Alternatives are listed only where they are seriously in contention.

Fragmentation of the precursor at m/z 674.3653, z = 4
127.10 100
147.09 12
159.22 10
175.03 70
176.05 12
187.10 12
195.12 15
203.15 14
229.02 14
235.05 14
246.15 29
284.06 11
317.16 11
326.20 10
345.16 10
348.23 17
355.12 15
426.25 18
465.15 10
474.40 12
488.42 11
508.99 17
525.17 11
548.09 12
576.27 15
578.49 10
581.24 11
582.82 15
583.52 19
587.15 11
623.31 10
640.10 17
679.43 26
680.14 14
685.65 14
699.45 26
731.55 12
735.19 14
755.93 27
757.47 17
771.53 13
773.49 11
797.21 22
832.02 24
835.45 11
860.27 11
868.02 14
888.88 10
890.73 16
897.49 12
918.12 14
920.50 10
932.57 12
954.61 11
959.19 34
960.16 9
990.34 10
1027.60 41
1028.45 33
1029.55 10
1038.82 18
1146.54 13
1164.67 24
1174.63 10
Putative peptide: AMNNPIHPTGGITILHGSLAPEGAVVK
Estimated probability: 99%
Mods: none
Molecular formula: C119H196N34O35S
Backbone bonds with an ion: 11 of 26
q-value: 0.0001
Source protein: Dihydroxy-acid dehydratase (ilvD, I7FCR6)
Organism: Mycolicibacterium smegmatis
Order taken from the database: A1-M2, N4-I6, P8-T9, G10-L15, G17-A20, P21-A24
Fragment annotation:
127.10 100 unknown
147.09 12 y1
159.22 10 unknown
175.03 70 a2
176.05 12 unknown
187.10 12 unknown
195.12 15 unknown
203.15 14 b2
229.02 14 unknown
235.05 14 unknown
246.15 29 y2
284.06 11 unknown
317.16 11 b3
326.20 10 unknown
345.16 10 y3
348.23 17 unknown
355.12 15 unknown
426.25 18 unknown
465.15 10 unknown
474.40 12 unknown
488.42 11 unknown
508.99 17 unknown
525.17 11 unknown
548.09 12 unknown
576.27 15 unknown
578.49 10 unknown
581.24 11 unknown
582.82 15 unknown
583.52 19 unknown
587.15 11 unknown
623.31 10 b6-H2O
640.10 17 unknown
679.43 26 unknown
680.14 14 unknown
685.65 14 y21^3+
699.45 26 y7
731.55 12 unknown
735.19 14 unknown
755.93 27 unknown
757.47 17 unknown
771.53 13 unknown
773.49 11 unknown
797.21 22 unknown
832.02 24 unknown
835.45 11 unknown
860.27 11 y18^2+
868.02 14 unknown
888.88 10 unknown
890.73 16 unknown
897.49 12 unknown
918.12 14 unknown
920.50 10 unknown
932.57 12 unknown
954.61 11 unknown
959.19 34 y20^2+
960.16 9 unknown
990.34 10 unknown
1027.60 41 y11
1028.45 33 y11 iso1
1029.55 10 unknown
1038.82 18 unknown
1146.54 13 unknown
1164.67 24 y12
1174.63 10 unknown

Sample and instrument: The sample was sourced from Mycolicibacterium smegmatis. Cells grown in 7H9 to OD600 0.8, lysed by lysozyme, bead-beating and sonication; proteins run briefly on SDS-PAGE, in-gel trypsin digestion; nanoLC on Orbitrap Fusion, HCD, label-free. Sample details: material: whole cells; medium: Middlebrook 7H9; time: mid-exponential phase (OD600 0.8); genotype: nagA deletion mutant. The enzyme used for digestion was trypsin. Spectrometer: Orbitrap Fusion. Fragments were measured at unit resolution, so match them within 0.5 m/z.